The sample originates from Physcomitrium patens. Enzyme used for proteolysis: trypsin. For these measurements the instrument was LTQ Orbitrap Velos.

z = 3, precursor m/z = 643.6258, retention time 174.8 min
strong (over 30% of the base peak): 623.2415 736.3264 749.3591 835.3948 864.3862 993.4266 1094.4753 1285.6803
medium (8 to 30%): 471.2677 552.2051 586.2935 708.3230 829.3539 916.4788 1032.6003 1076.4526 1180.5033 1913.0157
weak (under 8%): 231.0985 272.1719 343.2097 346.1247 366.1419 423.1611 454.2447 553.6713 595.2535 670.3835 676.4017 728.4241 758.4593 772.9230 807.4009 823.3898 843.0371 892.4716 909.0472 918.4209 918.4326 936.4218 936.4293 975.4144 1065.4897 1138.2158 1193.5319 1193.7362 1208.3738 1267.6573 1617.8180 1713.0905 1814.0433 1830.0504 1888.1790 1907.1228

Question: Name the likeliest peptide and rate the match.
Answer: [Acetyl]-AHDGEALVTEDYDQAPR (0.99)

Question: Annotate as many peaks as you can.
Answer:
1094.4753	y9
736.3264	b7
623.2415	b6
864.3862	y7
993.4266	y8
835.3948	b8
749.3591	y6
829.3539	b15²⁺
1180.5033	b11
552.2051	b5
586.2935	y5
471.2677	y4
975.4144	y8-H2O
1065.4897	b10
272.1719	y2
346.1247	int(TED)
343.2097	y3
807.4009	a8
366.1419	b3
454.2447	y4-NH3
423.1611	b4
918.4326	b9-H2O
231.0985	int(TE)

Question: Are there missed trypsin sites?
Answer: Zero.

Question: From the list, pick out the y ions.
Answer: y2, y3, y4, y5, y6, y7, y8 and y9.

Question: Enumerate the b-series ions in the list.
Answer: b3, b4, b5, b6, b7, b8, b10, b11 and b15.

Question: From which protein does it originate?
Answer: K Homology domain-containing protein (LOC112284352, A0A7I4FSX9), residues 2 to 18; number of other genes with the same peptide: 1.